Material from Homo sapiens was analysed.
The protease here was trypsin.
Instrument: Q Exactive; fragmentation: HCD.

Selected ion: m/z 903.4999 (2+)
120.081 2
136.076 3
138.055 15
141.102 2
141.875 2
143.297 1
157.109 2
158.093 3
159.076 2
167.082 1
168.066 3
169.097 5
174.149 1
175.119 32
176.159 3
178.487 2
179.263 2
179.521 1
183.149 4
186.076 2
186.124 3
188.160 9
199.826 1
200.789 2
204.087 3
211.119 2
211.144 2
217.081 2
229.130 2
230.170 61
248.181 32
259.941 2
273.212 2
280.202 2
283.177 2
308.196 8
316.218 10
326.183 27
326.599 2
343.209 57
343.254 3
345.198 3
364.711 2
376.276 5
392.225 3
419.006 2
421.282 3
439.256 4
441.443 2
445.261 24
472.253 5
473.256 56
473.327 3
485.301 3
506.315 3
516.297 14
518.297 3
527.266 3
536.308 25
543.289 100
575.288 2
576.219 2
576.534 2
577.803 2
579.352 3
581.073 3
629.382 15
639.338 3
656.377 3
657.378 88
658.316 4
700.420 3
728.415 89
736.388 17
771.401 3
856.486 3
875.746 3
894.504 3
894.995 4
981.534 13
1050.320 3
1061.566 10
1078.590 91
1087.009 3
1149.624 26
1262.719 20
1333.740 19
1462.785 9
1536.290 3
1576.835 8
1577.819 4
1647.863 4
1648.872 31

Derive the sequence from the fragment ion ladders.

The precursor appears at m/z 903.4999 with charge 2+; its neutral mass is 1804.985 Da.

y series, read from the C-terminus, starting from water plus a proton (19.018):
y1 175.119: +156.101 = R
y3 343.209: +168.090 = maybe A + P; order not shown
y4 472.253: +129.044 = E
y5 543.289: +71.036 = A
y6 658.316: +115.027 = D
y7 771.401: +113.085 = L/I
y9 981.534: +210.133 = maybe L/I + P; order not shown
y10 1078.590: +97.056 = P
y11 1149.624: +71.034 = A
y12 1262.719: +113.095 = L/I
y13 1333.740: +71.021 = A
y14 1462.785: +129.045 = E
From the last y ion to the intact peptide (MH+): 343.21 = N with the terminal +229.16

Here is the b series, read from the N-terminus and starting from a proton (1.007):
b2 473.256: +472.249 = maybe D + Q, or E + N, or G + W, after taking off the terminal +229.16; order not shown
b4 657.378: +184.122 = maybe A + L/I; order not shown
b5 728.415: +71.037 = A

Together the steps give (tmt)-NEALAP[gap 210.133]LDAE[gap 168.090]R, with each open stretch written as its mass. L = Leu or Ile.

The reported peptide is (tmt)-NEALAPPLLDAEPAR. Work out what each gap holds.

PL weighs 210.137, for the gap of 210.133.
PA weighs 168.090, for the gap of 168.090.
Calculated mass 1804.989 Da; observed 1804.985 Da.

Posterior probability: 99%
Peak identities: 175.119 (y1); 343.209 (y3); 472.253 (y4); 543.289 (y5); 658.316 (y6); 771.401 (y7); 981.534 (y9); 1078.590 (y10); 1149.624 (y11); 1262.719 (y12); 1333.740 (y13); 1462.785 (y14); 473.256 (b2); 657.378 (b4); 728.415 (b5); 157.109 (y1-H2O); 158.093 (y1-NH3); 229.130 (y2-NH3); 326.183 (y3-NH3); 1061.566 (y10-NH3); 527.266 (b3-NH3); 316.218 (a1); 445.261 (a2); 516.297 (a3); 629.382 (a4); 700.420 (a5); 894.504 (parent-H2O²⁺); 894.995 (parent-NH3²⁺); 141.102 (int. AP-CO); 169.097 (int. AP); 183.149 (int. PL-CO); 211.144 (int. PL); 308.196 (int. PPL); 421.282 (int. PPLL); 439.256 (int. PLLD); 536.308 (int. PPLLD); 639.338 (int. PLLDAE); 230.170 (cleaved tag)